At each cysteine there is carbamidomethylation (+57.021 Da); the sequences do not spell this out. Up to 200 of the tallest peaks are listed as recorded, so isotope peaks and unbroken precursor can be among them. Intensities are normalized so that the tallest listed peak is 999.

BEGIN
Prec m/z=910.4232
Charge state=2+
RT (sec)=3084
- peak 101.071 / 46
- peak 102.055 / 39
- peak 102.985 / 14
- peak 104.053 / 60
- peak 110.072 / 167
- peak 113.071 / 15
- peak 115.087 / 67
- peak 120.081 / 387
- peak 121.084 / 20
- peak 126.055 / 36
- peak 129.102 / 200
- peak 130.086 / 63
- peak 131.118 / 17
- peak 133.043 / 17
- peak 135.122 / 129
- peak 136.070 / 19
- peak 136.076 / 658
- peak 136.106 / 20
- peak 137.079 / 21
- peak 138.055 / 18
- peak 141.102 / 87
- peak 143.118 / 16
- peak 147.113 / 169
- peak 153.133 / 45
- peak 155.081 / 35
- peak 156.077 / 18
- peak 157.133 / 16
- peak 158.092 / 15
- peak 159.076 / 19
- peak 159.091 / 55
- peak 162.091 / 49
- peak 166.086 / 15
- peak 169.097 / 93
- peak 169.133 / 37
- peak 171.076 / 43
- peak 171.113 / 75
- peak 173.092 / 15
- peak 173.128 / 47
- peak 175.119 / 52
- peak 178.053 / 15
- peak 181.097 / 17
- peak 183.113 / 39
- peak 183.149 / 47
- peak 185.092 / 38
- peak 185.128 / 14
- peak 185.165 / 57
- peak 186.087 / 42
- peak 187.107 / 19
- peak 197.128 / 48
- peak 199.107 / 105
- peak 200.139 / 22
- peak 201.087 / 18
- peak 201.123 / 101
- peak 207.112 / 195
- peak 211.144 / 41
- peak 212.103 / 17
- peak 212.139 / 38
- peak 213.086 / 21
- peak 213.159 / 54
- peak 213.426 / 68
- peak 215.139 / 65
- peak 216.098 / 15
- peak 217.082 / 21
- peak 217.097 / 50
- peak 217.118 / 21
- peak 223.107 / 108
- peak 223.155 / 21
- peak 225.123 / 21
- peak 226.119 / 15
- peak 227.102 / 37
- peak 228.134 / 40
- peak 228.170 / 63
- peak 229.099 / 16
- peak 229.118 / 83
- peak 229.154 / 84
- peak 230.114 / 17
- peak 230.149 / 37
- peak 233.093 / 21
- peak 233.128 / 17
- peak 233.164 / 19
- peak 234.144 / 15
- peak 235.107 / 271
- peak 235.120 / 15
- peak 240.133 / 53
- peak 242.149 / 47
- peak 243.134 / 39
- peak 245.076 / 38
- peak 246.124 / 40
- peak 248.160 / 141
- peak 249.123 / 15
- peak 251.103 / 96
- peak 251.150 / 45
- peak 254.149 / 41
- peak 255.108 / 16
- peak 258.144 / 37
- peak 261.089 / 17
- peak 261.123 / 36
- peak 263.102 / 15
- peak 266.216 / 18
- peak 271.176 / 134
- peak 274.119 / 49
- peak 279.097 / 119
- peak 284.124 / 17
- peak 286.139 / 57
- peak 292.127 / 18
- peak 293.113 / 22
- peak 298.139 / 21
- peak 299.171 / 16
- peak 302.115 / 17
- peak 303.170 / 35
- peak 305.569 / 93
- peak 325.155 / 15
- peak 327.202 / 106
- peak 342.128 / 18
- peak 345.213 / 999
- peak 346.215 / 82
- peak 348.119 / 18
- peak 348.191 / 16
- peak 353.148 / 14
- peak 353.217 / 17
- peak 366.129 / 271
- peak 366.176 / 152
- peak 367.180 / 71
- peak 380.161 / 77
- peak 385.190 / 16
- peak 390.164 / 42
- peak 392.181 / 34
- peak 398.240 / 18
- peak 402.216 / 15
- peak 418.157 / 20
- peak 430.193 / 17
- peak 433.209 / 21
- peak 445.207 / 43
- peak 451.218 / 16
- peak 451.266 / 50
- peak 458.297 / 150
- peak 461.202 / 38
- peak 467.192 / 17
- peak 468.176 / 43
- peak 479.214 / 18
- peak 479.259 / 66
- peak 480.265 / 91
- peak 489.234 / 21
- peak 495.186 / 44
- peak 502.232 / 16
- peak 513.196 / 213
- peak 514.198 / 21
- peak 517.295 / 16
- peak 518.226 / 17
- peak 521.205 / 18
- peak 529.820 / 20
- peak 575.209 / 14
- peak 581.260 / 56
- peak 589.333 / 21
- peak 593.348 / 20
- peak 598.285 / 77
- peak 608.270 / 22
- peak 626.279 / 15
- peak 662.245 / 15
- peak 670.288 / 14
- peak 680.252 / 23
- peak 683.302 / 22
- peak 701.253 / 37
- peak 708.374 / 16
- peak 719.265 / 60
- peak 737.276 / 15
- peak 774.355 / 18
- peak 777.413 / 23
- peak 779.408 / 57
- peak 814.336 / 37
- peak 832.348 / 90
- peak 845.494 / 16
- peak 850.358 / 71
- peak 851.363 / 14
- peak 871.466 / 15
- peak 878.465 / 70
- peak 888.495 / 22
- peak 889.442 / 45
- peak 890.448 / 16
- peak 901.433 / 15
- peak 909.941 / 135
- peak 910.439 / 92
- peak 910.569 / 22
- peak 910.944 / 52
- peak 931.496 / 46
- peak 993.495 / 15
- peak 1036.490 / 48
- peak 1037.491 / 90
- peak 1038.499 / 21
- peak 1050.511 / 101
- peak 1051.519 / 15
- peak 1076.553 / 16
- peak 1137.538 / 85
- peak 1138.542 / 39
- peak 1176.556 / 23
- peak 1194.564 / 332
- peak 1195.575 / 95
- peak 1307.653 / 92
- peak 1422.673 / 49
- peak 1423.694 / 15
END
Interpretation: FSYDLGSGDTSTMIPTK (confidence 99%)
Chemical formula: C79H122N18O29S
Precursor error: -1.5 ppm
Intensity explained: 55%
Backbone bonds with an ion: 14 of 16
Source protein: Laminin subunit alpha-2 (Lama2, Q60675)
Protein positions: 2821-2837
Taxon: Mus musculus
Specificity: one end was not made by the enzyme
Order taken from the database: F1-S2, S11-T12
Matched peaks:
| m/z | ion |
|---|---|
| 104.053 | imm. M |
| 120.081 | imm. F |
| 121.084 | imm. F iso1 |
| 129.102 | y1-H2O |
| 130.086 | y1-NH3 |
| 136.076 | imm. Y |
| 137.079 | imm. Y iso1 |
| 143.118 | internal-LG-CO |
| 147.113 | y1 |
| 171.113 | internal-LG |
| 181.097 | internal-PT-H2O |
| 183.149 | internal-IP-CO |
| 199.107 | internal-PT |
| 201.123 | internal-DL-CO |
| 207.112 | a2 |
| 211.144 | internal-IP |
| 217.082 | internal-DT |
| 217.097 | b2-H2O |
| 223.107 | internal-SY-CO |
| 229.118 | internal-DL |
| 230.149 | y2-H2O |
| 233.093 | internal-TM |
| 235.107 | b2 |
| 240.133 | internal-LGS-H2O |
| 248.160 | y2 |
| 251.103 | internal-SY |
| 258.144 | internal-LGS |
| 279.097 | internal-YD |
| 286.139 | internal-DLG |
| 327.202 | y3-H2O |
| 345.213 | y3 |
| 346.215 | y3 iso1 |
| 348.119 | internal-SYD-H2O |
| 366.129 | internal-SYD |
| 380.161 | b3-H2O |
| 392.181 | internal-YDL |
| 433.209 | internal-STMI |
| 458.297 | y4 |
| 479.214 | internal-SYDL |
| 495.186 | b4-H2O |
| 513.196 | b4 |
| 514.198 | b4 iso1 |
| 589.333 | y5 |
| 598.285 | a5 |
| 608.270 | b5-H2O |
| 626.279 | b5 |
| 683.302 | b6 |
| 777.413 | y7 |
| 878.465 | y8 |
| 993.495 | y9 |
| 1050.511 | y10 |
| 1051.519 | y10 iso1 |
| 1137.538 | y11 |
| 1138.542 | y11 iso1 |
| 1176.556 | y12-H2O |
| 1194.564 | y12 |
| 1195.575 | y12 iso1 |
| 1307.653 | y13 |
| 1422.673 | y14 |

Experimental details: Derived from Mus musculus. Conditions of this sample: treatment: pulsed SILAC heavy lysine diet. Proteolysis was carried out with trypsin. For these spectra the fragmentation method was HCD.